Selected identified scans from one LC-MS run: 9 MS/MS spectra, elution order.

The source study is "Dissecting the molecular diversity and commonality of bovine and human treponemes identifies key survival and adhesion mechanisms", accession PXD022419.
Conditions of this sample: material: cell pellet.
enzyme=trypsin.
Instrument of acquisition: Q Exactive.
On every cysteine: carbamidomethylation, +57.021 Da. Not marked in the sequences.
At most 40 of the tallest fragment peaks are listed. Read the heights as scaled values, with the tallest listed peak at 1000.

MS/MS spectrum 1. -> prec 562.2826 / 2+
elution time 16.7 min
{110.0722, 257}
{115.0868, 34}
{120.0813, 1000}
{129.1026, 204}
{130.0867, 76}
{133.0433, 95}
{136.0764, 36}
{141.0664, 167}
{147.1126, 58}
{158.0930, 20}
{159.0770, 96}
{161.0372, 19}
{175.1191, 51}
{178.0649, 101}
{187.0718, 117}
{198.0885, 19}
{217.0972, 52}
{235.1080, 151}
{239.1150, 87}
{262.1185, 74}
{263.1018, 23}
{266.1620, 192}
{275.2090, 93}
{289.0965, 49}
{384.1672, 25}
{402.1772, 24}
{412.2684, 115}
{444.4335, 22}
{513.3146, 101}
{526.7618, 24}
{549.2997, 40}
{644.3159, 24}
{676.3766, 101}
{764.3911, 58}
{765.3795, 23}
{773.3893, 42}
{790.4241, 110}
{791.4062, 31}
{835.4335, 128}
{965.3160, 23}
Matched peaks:
Imm-H 110.0722
Imm-F 120.0813
y1-H2O+ 129.1026
y1-NH3+ 130.0867
Imm-Y 136.0764
y1+ 147.1126
a2+ 159.0770
b2+ 187.0718
int. DF-CO 235.1080
int. TH 239.1150
int. FN 262.1185
int. DF 263.1018
int. HK 266.1620
y2+ 275.2090
int. YTH-H2O 384.1672
int. YTH 402.1772
y3+ 412.2684
y4+ 513.3146
y8++ 526.7618
y5+ 676.3766
y6-NH3+ 773.3893
y6+ 790.4241
Top candidate: ADFNYTHKK (confident)
Chemical formula: C51H74N14O15 | Bonds covered: 8 of 8 | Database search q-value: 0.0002

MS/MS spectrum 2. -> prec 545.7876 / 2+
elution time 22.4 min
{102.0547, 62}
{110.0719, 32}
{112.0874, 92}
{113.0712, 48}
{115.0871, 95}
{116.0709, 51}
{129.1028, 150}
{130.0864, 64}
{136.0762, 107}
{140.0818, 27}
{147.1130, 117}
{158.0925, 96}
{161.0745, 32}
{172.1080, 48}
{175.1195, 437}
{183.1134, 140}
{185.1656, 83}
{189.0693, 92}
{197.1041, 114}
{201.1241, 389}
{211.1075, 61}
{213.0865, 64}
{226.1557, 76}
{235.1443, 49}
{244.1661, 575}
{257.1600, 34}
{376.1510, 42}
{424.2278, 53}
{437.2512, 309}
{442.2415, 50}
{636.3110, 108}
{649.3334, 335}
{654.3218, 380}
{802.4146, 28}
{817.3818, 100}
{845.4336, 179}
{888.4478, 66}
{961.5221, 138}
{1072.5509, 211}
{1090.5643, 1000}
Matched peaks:
a1+ 102.0547
Imm-R-NH3 112.0874
Imm-Y 136.0762
y1-NH3+ 158.0925
y1+ 175.1195
a2+ 201.1241
b2-H2O+ 211.1075
int. PD 213.0865
y2-NH3+ 257.1600
int. PDY 376.1510
b4-H2O+ 424.2278
y3+ 437.2512
b4+ 442.2415
b6-H2O+ 636.3110
y5+ 649.3334
b6+ 654.3218
b7+ 817.3818
y7-NH3+ 845.4336
y8+ 961.5221
parent+ 1090.5643
Top candidate: EVGRPDYVR (confident)
Chemical formula: C47H75N15O15 | Bonds covered: 5 of 8 | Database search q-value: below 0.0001

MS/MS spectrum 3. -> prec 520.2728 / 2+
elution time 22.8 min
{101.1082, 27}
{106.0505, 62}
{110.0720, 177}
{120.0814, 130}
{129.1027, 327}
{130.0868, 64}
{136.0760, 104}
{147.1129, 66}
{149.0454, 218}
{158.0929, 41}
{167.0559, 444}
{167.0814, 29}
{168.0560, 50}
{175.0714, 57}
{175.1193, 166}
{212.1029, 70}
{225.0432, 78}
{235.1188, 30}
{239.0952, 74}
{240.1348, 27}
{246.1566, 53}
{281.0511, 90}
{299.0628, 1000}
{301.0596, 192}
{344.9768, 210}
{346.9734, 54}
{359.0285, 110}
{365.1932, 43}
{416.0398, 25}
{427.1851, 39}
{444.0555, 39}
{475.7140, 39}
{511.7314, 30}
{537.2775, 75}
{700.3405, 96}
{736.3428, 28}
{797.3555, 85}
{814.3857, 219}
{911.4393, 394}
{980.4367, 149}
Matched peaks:
a1+ 101.1082
Imm-F 120.0814
Imm-Y 136.0760
y1-NH3+ 158.0929
y1+ 175.1193
y2+ 246.1566
y5+ 537.2775
y6+ 700.3405
y7-NH3+ 797.3555
y7+ 814.3857
y8+ 911.4393
Top candidate: KPNYGFSAR (confident)
Chemical formula: C47H70N14O13 | Bonds covered: 6 of 8 | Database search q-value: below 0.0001

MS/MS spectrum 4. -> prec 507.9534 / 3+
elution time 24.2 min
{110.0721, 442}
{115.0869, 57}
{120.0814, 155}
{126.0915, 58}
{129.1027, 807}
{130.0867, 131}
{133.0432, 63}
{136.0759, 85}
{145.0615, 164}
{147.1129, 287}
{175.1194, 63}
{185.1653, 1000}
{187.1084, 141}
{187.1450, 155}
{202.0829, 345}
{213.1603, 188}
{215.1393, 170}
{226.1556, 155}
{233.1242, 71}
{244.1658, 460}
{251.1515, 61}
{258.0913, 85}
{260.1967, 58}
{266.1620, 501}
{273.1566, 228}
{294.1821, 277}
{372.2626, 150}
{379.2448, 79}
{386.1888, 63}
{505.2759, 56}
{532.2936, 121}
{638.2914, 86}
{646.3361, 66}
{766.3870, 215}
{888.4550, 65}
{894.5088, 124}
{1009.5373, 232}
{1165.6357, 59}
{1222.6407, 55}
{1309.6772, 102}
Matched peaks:
Imm-H 110.0721
y1-H2O+ 129.1027
y1-NH3+ 130.0867
int. SG 145.0615
y1+ 147.1129
a2+ 185.1653
int. SN 202.0829
b2+ 213.1603
y2-H2O+ 226.1556
y2+ 244.1658
int. LH 251.1515
int. HK 266.1620
y3+ 372.2626
int. LHK 379.2448
y9++ 505.2759
y13-H2O++ 646.3361
y8+ 894.5088
y9+ 1009.5373
y11+ 1165.6357
y12+ 1222.6407
y13+ 1309.6772
Top candidate: VLSGGVDSNALHKPK (confident)
Chemical formula: C66H112N20O21 | Bonds covered: 8 of 14 | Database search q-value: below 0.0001

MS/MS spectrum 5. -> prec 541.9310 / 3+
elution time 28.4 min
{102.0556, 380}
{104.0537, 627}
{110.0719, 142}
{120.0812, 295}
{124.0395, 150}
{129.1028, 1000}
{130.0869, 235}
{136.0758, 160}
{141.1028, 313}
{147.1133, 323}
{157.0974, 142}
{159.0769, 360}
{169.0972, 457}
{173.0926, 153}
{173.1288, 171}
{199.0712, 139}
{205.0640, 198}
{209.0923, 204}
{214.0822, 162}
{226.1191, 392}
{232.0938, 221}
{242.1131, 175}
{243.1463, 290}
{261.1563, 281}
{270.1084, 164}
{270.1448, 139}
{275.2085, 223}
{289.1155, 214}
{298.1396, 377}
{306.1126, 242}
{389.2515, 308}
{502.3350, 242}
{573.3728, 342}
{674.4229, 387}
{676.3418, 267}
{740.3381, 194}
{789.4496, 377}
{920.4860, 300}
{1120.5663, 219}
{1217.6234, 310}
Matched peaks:
Imm-E 102.0556
Imm-M 104.0537
y1-H2O+ 129.1028
y1-NH3+ 130.0869
y1+ 147.1133
b2+ 159.0769
b3-CH4SO+ 242.1131
int. TPA 270.1448
y2+ 275.2085
int. PAE 298.1396
b3+ 306.1126
y3+ 389.2515
y4+ 502.3350
y5+ 573.3728
y6+ 674.4229
y7+ 789.4496
y8+ 920.4860
y10+ 1120.5663
y11+ 1217.6234
Top candidate: TGM(ox)TPAEMDTALNKK (confident)
Chemical formula: C66H114N18O25S2 | Bonds covered: 12 of 14 | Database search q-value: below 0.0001

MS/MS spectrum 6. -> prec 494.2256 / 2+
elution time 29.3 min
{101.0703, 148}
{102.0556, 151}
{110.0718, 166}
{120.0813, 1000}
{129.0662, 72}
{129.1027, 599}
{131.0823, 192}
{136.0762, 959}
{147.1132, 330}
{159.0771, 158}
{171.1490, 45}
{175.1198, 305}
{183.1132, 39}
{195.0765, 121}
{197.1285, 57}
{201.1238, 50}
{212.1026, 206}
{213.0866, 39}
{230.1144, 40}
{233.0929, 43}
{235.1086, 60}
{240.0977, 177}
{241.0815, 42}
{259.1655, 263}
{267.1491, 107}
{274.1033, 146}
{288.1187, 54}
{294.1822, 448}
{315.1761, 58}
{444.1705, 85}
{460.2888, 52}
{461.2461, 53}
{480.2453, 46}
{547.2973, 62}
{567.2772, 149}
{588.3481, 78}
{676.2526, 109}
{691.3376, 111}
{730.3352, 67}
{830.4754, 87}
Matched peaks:
a1+ 101.0703
Imm-E 102.0556
Imm-F 120.0813
y1-H2O+ 129.1027
Imm-Y 136.0762
y1+ 147.1132
a2+ 230.1144
b2-H2O+ 240.0977
b2-NH3+ 241.0815
int. SAD 274.1033
y2+ 294.1822
y4+ 480.2453
y5+ 567.2772
b6-H2O+ 676.2526
y6+ 730.3352
Top candidate: QEYSADFK (confident)
Chemical formula: C44H62N10O16 | Bonds covered: 5 of 7 | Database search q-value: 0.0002
Probable co-eluting peptide: SAELQTAIR, charge 2, m/z 494.78; its peaks: b2+ 159.0771, y1+ 175.1198, b3+ 288.1187, y4+ 460.2888, y5+ 588.3481, y7+ 830.4754

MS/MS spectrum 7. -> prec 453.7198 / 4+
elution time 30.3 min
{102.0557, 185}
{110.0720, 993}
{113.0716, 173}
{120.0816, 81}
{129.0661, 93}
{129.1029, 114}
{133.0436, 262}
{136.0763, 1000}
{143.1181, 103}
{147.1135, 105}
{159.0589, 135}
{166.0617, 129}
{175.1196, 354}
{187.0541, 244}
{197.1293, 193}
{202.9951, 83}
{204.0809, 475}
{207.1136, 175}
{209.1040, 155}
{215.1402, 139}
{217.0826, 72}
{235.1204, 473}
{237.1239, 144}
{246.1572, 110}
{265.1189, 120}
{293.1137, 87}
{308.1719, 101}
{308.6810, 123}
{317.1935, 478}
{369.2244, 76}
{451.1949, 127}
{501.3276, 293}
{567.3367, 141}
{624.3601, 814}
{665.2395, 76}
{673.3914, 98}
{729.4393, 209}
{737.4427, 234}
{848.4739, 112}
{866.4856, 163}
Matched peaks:
Imm-E 102.0557
Imm-H 110.0720
a1+ 133.0436
Imm-Y 136.0763
y1+ 175.1196
a2+ 204.0809
int. HA 209.1040
int. TD 217.0826
int. PH 235.1204
int. TY-CO 237.1239
y2+ 246.1572
int. TY 265.1189
int. YE 293.1137
int. GIH 308.1719
y3+ 317.1935
y7++ 369.2244
int. PHTD 451.1949
y5+ 567.3367
y6+ 624.3601
y7+ 737.4427
y8-H2O+ 848.4739
y8+ 866.4856
Top candidate: CAPHTDTYEIGIHAAR (fairly confident)
Chemical formula: C77H118N24O25S | Bonds covered: 7 of 15 | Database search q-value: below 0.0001

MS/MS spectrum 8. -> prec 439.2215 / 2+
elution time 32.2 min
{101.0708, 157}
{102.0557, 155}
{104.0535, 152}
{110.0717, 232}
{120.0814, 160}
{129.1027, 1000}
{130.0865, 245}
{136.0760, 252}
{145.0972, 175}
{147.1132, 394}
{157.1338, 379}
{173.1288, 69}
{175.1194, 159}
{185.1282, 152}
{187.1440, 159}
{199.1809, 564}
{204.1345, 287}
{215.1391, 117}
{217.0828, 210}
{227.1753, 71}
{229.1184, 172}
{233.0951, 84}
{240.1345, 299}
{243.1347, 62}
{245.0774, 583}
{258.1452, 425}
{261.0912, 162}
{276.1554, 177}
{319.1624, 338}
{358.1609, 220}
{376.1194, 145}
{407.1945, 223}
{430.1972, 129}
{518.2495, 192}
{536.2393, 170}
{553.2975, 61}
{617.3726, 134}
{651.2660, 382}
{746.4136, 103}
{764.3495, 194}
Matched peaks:
Imm-E 102.0557
Imm-M 104.0535
y1-H2O+ 129.1027
y1-NH3+ 130.0865
y1+ 147.1132
a2+ 199.1809
b2+ 227.1753
y2-H2O+ 258.1452
y2+ 276.1554
int. LDE 358.1609
int. DEM 376.1194
y3+ 407.1945
y4+ 536.2393
y5+ 651.2660
y6+ 764.3495
Top candidate: LLDEMEK (confident)
Chemical formula: C37H64N8O14S | Bonds covered: 6 of 6 | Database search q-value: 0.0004

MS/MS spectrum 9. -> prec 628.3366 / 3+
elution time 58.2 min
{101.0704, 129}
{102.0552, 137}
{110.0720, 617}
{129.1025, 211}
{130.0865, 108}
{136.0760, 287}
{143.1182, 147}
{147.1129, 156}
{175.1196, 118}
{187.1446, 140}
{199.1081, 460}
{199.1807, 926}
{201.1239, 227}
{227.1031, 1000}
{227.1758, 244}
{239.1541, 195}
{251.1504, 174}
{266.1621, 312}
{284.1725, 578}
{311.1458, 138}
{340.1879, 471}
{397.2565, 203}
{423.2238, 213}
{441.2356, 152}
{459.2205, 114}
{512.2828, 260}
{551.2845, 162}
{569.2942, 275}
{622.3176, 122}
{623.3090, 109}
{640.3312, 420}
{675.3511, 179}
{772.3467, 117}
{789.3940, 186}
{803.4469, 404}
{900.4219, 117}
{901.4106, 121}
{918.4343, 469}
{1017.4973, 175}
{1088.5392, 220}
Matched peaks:
Imm-Q 101.0704
Imm-E 102.0552
Imm-H 110.0720
y1-H2O+ 129.1025
y1-NH3+ 130.0865
Imm-Y 136.0760
y1+ 147.1129
int. PE-CO 199.1081
a2+ 199.1807
int. PE 227.1031
b2+ 227.1758
int. IH 251.1504
y2-H2O+ 266.1621
y2+ 284.1725
int. LPE 340.1879
y3+ 397.2565
int. PELT 441.2356
y4+ 512.2828
int. PELTQ 569.2942
int. PELTQA 640.3312
y5+ 675.3511
y6+ 789.3940
y7-H2O+ 900.4219
y7-NH3+ 901.4106
y7+ 918.4343
y8+ 1017.4973
y9+ 1088.5392
Top candidate: LLPELTQAVENYDIHK (confident)
Chemical formula: C85H135N21O27 | Bonds covered: 10 of 15 | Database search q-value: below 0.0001